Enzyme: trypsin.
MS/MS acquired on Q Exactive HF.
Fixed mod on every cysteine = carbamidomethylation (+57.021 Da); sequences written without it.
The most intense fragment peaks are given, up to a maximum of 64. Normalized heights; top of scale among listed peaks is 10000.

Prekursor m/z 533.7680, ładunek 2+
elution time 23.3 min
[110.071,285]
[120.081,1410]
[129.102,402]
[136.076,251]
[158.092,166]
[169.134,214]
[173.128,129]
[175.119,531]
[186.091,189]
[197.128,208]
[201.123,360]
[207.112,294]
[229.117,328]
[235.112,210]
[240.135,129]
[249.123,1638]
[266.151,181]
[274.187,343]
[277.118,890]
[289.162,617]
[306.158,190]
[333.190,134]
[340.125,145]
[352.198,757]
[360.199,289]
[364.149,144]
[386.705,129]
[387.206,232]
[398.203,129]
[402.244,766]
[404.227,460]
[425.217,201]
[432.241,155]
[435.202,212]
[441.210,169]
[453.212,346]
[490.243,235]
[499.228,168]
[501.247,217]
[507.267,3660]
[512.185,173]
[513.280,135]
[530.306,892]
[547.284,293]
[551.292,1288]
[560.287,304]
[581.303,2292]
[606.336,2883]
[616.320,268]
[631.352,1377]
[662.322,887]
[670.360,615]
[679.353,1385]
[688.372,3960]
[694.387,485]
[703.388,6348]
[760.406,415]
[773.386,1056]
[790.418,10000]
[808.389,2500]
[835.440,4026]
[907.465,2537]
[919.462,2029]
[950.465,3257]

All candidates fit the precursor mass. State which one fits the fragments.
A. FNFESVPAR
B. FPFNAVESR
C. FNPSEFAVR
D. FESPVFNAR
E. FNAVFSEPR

Chosen: D (FESPVFNAR). The number of matched b and y ions is 2 for A, 2 for B, 3 for C, 10 for D and 2 for E.

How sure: 0.99
What each peak is: Imm-F at 120.081, y1-NH3 at 158.092, internal PV-CO at 169.134, y1 at 175.119, internal PV at 197.128, a2 at 249.123, b2 at 277.118, y6^2 at 352.198, y3 at 360.199, b3 at 364.149, y7-H2O^2 at 386.705, y4-NH3 at 490.243, y4 at 507.267, y5 at 606.336, y6 at 703.388, y7-NH3 at 773.386, y7 at 790.418, y8 at 919.462